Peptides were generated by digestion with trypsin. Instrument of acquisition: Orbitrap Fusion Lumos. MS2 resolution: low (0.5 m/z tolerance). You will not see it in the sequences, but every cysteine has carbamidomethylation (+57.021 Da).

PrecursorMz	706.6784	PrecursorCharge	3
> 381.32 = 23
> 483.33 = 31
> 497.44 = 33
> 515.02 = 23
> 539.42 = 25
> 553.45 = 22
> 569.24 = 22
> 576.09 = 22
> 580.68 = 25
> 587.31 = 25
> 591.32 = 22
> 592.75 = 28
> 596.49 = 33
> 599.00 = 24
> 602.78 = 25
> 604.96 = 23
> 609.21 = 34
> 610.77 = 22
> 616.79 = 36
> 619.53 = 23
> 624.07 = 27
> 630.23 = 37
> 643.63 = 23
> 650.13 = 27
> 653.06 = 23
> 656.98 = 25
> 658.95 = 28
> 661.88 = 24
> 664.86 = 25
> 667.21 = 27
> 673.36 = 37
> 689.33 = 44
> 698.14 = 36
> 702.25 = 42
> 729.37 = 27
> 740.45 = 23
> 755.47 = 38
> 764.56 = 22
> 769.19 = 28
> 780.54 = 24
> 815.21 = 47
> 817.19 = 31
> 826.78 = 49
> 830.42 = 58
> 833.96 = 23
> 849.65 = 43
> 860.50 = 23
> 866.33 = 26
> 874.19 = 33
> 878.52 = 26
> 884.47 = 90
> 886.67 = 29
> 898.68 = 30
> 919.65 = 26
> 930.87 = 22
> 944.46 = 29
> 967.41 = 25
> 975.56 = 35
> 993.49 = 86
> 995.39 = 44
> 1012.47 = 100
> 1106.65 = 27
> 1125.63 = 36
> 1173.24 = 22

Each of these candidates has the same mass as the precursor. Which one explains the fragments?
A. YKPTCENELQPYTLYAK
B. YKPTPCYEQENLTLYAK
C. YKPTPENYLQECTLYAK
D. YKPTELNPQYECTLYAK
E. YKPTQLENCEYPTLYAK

C, YKPTPENYLQECTLYAK.

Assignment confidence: near certain, 99%
Peak identities: 381.32 (y3+), 755.47 (y6+), 884.47 (y7+), 1012.47 (y8+), 1125.63 (y9+), 702.25 (y11++), 815.21 (y13++), 587.31 (b5+), 830.42 (b7+), 993.49 (b8+), 497.44 (b8++), 1106.65 (b9+), 860.50 (b14-H2O++)